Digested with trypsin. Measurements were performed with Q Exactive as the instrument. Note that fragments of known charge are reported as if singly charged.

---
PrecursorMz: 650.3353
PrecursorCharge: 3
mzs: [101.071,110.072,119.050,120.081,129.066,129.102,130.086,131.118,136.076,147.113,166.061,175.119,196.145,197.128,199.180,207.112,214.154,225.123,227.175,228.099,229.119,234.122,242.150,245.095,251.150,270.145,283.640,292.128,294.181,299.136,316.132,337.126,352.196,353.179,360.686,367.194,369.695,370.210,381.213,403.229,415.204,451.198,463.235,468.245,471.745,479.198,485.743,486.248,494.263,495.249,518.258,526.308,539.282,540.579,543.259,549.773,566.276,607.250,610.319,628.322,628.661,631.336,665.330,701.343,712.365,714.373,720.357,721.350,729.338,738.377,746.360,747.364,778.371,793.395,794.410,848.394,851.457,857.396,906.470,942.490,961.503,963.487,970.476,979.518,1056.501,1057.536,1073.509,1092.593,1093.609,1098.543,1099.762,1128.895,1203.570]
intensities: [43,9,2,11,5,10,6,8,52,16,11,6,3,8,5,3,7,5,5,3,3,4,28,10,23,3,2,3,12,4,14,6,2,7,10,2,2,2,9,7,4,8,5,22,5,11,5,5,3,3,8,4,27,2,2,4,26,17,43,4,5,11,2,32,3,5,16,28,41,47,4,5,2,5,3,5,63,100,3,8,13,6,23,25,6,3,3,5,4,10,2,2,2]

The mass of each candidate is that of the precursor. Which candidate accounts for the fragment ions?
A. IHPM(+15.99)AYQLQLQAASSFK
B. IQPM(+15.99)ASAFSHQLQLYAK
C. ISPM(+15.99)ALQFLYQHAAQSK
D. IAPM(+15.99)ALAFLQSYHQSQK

A fits best.

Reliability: high, 99%
Peaks accounted for: 101.07 -> imm Q, 110.07 -> imm H, 120.08 -> imm F, 129.10 -> y1-H2O, 130.09 -> y1-NH3, 136.08 -> imm Y, 147.11 -> y1, 214.15 -> internal-QL-CO, 242.15 -> internal-QL, 245.10 -> internal-PM(+15.99), 251.15 -> b2, 270.15 -> y5^2, 283.64 -> b5^2, 292.13 -> internal-YQ, 294.18 -> y2, 316.13 -> internal-PM(+15.99)A, 360.69 -> y7-H2O^2, 369.70 -> y7^2, 370.21 -> internal-QLQ, 381.21 -> y3, 468.25 -> y4, 479.20 -> internal-PM(+15.99)AY, 485.74 -> b8^2, 486.25 -> b8^2 13C, 539.28 -> y5, 549.77 -> b9^2, 566.28 -> b5, 607.25 -> internal-PM(+15.99)AYQ, 610.32 -> y6, 701.34 -> a6, 721.35 -> y7-NH3, 729.34 -> b6, 738.38 -> y7, 793.40 -> b7-CH4SO, 851.46 -> y8, 857.40 -> b7, 942.49 -> a8, 961.50 -> y9-H2O, 970.48 -> b8, 979.52 -> y9, 1098.54 -> b9